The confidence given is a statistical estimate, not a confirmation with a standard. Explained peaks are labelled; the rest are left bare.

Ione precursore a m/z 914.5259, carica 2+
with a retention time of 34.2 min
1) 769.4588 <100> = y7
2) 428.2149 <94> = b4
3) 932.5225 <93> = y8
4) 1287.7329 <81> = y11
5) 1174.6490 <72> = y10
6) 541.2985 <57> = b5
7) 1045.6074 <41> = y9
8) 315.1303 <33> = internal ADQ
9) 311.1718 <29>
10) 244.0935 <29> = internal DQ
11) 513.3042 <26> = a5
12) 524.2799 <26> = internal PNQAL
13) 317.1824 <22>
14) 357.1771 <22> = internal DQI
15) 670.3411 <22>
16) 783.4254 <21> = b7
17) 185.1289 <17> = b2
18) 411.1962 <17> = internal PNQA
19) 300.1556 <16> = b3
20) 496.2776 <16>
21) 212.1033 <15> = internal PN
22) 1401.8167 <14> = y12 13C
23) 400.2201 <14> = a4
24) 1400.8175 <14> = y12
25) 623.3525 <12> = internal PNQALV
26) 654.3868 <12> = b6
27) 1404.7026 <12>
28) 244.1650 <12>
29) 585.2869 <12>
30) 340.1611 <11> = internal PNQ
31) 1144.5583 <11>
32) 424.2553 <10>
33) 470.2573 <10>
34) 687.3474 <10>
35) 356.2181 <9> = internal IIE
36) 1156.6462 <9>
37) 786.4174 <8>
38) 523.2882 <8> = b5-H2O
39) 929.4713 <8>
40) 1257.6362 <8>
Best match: IADQIIEIYPNQALVK
Confidence: good
Other possibilities: none
Calculated mass: 1827.0142 Da; Matched intensity: 81%; Backbone bonds with an ion: 8 of 15; Protein match: Conserved hypothetical archaeal protein (MMP0177, Q6M0U1); Neutral mass: 1827.037 Da

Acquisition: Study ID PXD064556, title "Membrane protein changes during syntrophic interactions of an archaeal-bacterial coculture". Organisms in this study: Nitratidesulfovibrio vulgaris str. Hildenborough and Methanococcus maripaludis S2. Sample details: treatment: monoculture; material: whole cells; medium: CCMA medium, anaerobic, 37 °C; time: stationary phase. Proteolysis was carried out with trypsin. Run on Orbitrap Exploris 480, fragmented with HCD.